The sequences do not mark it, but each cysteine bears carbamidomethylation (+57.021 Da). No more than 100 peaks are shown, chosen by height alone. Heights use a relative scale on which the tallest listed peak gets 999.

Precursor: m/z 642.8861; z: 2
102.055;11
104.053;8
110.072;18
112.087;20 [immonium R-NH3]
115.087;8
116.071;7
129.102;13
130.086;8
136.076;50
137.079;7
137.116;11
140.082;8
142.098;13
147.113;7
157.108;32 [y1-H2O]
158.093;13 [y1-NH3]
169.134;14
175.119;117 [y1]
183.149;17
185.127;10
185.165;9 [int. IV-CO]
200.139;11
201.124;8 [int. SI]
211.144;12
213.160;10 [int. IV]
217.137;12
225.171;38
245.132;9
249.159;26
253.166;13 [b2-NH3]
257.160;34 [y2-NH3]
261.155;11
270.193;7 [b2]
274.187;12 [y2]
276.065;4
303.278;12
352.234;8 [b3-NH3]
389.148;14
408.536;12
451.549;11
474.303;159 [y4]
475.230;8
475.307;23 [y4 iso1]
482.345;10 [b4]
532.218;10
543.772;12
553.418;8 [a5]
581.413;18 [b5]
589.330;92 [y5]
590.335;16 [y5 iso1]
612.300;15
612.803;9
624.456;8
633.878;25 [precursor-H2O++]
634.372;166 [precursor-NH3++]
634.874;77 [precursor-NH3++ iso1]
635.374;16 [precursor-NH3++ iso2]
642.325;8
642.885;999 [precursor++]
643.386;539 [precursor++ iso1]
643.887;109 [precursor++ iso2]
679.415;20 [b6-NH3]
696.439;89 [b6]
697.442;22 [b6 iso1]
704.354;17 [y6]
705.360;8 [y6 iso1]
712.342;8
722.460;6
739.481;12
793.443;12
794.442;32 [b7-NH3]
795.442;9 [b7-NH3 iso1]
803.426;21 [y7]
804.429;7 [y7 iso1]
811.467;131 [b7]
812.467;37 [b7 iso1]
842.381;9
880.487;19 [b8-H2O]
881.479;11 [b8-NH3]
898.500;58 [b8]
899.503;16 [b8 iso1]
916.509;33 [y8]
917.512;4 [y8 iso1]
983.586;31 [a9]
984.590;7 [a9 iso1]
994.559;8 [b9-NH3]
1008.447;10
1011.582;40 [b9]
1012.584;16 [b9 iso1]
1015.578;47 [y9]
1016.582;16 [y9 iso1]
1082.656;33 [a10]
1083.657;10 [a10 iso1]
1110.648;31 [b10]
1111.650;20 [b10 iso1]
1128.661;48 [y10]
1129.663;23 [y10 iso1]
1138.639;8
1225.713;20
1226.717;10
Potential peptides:
1. RIVLVDDSIVR, probability 99%
Chemical formula: C56H101N17O17 | Calculated monoisotopic mass: 1283.7561 Da | Matched intensity: 86% | Protein's organism: Homo sapiens | Measured neutral mass: 1283.758 Da

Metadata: In terms of species, the sample is from Homo sapiens. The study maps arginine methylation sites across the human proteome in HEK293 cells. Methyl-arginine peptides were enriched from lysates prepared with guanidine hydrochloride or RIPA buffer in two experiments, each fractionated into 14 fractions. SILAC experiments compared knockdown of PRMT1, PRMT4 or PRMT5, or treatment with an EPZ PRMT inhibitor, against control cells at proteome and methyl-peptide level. Experimental condition: strain: HEK293; material: cells; extract: total proteome; method: SILAC labelling; fraction: 10. The peptides come from proteins digested with trypsin. MS/MS fragmentation: HCD.